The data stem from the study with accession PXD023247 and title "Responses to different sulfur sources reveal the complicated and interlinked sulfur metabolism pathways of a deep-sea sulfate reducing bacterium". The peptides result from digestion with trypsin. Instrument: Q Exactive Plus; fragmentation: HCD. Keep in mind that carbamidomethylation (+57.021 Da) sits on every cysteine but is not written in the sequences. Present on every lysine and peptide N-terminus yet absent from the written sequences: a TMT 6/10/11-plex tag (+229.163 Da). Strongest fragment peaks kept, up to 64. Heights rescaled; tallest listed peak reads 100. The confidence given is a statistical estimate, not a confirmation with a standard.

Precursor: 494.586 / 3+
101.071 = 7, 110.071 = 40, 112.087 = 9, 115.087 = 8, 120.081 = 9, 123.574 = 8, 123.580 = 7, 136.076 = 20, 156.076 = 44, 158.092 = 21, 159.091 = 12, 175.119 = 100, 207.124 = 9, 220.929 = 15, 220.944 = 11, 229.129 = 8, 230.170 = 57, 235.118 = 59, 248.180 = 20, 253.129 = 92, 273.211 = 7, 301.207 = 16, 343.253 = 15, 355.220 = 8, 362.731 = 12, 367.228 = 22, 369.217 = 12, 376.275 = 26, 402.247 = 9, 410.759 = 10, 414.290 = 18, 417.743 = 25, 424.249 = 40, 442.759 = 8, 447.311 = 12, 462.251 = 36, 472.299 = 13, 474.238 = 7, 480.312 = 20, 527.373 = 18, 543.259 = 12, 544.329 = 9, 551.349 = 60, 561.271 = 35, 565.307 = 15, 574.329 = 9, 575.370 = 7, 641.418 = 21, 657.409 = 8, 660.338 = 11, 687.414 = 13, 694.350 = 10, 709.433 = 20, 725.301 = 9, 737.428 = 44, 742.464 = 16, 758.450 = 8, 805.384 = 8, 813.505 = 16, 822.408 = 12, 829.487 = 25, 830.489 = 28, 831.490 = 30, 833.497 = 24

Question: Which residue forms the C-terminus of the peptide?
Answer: R (arginine).

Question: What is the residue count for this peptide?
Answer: Number of residues: 10.

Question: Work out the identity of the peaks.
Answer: immonium Q (101.07), immonium R-NH3 (112.09), immonium Y (136.08), y1-NH3 (158.09), y1 (175.12), cleaved tag (230.17), y3 (402.25), b2 (474.24), b3-H2O (543.26), b3 (561.27), y4 (565.31), b4 (660.34), y5 (694.35), y6-NH3 (805.38), y6 (822.41)

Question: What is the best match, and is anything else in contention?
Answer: DESVQEYVQR
Confidence in the match: 0.99
Alternative assignments: none close
Probably mixed in: ALINTAR, 2+, precursor 494.31. Ions: b2 (414.29), b3 (527.37), y5 (574.33), b4 (641.42), y6 (687.41), b5 (742.46), b6 (813.51)